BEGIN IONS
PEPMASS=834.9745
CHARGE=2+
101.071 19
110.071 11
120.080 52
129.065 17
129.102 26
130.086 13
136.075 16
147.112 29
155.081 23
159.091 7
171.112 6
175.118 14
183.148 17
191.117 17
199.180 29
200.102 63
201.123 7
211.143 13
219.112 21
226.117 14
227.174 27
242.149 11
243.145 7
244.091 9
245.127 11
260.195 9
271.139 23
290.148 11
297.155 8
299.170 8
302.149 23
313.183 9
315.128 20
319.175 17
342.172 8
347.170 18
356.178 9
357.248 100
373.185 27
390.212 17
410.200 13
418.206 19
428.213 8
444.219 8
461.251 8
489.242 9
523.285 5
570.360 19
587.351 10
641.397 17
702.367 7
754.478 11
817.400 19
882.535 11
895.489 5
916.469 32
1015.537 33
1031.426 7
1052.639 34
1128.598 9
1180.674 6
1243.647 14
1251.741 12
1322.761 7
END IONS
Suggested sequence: GAAFAAQGLQIAGGVPLK - confident, 99%
Error: -0.9 ppm; Intensity explained: 60%; Stretches of unproven order: G1-A2, G8-L9, G13-V15
Ions assigned: 357.248 [y3] | 200.102 [b3] | 120.080 [imm F] | 1052.639 [y11] | 147.112 [y1] | 129.102 [y1-18] | 271.139 [int. AAQ] | 219.112 [int. AF] | 570.360 [y6] | 101.071 [a2] | 418.206 [b5] | 347.170 [b4] | 319.175 [a4] | 183.148 [int. PL-28] | 641.397 [y7] | 390.212 [a5] | 129.065 [b2] | 191.117 [int. AF-28] | 130.086 [y1-17] | 211.143 [int. PL] | 1251.741 [y13] | 242.149 [int. LQ] | 290.148 [int. AAF] | 882.535 [y9] | 754.478 [y8] | 260.195 [y2] | 313.183 [int. QIA] | 489.242 [b6] | 299.170 [int. QGL] | 461.251 [a6] | 1322.761 [y14] | 171.112 [int. GL]

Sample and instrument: Enzyme used for proteolysis: trypsin. Analysis was carried out on Q Exactive. These are deconvoluted peaks, so an ion of higher charge, the precursor included, can appear at its 1+ m/z.